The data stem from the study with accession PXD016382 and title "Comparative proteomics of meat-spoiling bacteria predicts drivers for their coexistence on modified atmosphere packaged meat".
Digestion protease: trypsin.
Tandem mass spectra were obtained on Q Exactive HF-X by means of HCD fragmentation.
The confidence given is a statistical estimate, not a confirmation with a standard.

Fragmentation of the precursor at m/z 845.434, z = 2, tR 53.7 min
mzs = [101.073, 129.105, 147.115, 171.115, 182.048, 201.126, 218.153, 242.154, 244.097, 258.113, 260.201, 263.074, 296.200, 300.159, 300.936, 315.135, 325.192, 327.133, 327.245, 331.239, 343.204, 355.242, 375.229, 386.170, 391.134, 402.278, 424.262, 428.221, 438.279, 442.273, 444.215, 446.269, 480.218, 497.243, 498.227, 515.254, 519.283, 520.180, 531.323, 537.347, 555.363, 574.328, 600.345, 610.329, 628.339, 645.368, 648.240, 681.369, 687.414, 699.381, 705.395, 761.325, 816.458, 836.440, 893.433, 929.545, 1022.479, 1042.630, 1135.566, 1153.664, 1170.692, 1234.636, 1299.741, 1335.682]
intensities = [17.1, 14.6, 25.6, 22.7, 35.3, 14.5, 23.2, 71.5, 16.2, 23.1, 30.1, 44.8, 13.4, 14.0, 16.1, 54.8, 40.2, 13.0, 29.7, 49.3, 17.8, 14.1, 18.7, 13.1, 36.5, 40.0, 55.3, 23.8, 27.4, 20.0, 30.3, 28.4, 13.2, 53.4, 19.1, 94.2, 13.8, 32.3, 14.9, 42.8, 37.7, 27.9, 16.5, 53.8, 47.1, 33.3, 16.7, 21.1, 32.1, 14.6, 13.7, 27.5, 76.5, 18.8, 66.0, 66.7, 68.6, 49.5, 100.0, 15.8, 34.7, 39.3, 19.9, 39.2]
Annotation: 147.115: y1+, 260.201: y2+, 375.229: y3+, 446.269: y4+, 574.328: y5+, 687.414: y6+, 816.458: y7+, 929.545: y8+, 1042.630: y9+, 1170.692: y10+, 1299.741: y11+, 263.074: b2+, 391.134: b3+, 520.180: b4+, 648.240: b5+, 761.325: b6+, 129.105: y1-H2O+, 1153.664: y10-NH3+, 705.395: y12-H2O++, 327.133: b3-CH4SO+, 300.159: ADL internal, 315.135: QAD internal, 355.242: QLI internal, 386.170: QEQ internal, 428.221: LQAD internal, 101.073: imm(Q)
First choice: DM[Oxidation]QEQLIELQADLK
Posterior probability: 99%
PTMs: oxidation on M2 | Share of listed intensity explained: 36% | Bond coverage: 12 of 13 | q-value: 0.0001 | Source protein: Quaternary amine transport ATP-binding protein (opuAA, A0A1D2KA31) | Position in protein: 201-214 | Measured neutral mass: 1688.853 Da | Order not shown by the fragments: D1-M2